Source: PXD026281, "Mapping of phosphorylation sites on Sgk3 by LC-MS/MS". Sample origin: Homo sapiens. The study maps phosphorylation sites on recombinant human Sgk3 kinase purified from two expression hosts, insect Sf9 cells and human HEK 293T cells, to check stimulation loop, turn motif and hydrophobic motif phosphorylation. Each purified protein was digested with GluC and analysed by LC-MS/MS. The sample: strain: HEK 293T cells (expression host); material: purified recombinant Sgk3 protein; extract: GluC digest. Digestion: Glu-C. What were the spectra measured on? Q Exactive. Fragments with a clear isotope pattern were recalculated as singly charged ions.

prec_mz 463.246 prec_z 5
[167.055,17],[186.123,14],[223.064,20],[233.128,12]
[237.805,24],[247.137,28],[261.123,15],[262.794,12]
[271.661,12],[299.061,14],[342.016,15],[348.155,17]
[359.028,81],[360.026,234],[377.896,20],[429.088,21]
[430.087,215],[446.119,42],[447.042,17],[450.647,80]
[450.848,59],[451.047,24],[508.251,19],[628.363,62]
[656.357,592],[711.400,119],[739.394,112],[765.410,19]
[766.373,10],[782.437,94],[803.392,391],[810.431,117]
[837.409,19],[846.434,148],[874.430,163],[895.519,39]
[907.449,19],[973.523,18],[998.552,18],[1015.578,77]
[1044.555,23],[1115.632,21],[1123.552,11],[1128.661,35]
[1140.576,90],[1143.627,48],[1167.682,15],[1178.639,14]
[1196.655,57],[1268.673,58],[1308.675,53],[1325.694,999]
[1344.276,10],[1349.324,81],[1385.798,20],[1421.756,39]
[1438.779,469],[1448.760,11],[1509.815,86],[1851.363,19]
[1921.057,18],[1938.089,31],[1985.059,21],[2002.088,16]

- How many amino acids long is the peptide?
  It contains 20 residues.

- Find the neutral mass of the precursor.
  2311.194 Da, from (m/z − 1.00728) × 5.

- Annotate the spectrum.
  y6+ 766.373; y7+ 837.409; y9+ 1140.576; y10+ 1268.673; y11+ 1325.694; y12+ 1438.779; y13+ 1509.815; b5++ 271.661; b6+ 656.357; b7+ 803.392; b8+ 874.430; b18+ 2002.088; y9-NH3+ 1123.552; y11-NH3+ 1308.675; y12-NH3+ 1421.756; b7-CH4SO+ 739.394; b8-CH4SO+ 810.431; b14-NH3++ 765.410; b18-CH4SO+ 1938.089; b18-NH3+ 1985.059; a6+ 628.363; a8+ 846.434; GK internal 186.123

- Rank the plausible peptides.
  RRAASNM[+15.9949]ALGKFRAALRDYE
Confidence: 99%

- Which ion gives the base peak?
  m/z: 1325.694 | Ion: y11+ | Description: the last 11 residues (GKFRAALRDYE), charge 1+

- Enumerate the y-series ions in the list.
  y6, y7, y9, y10, y11, y12 and y13.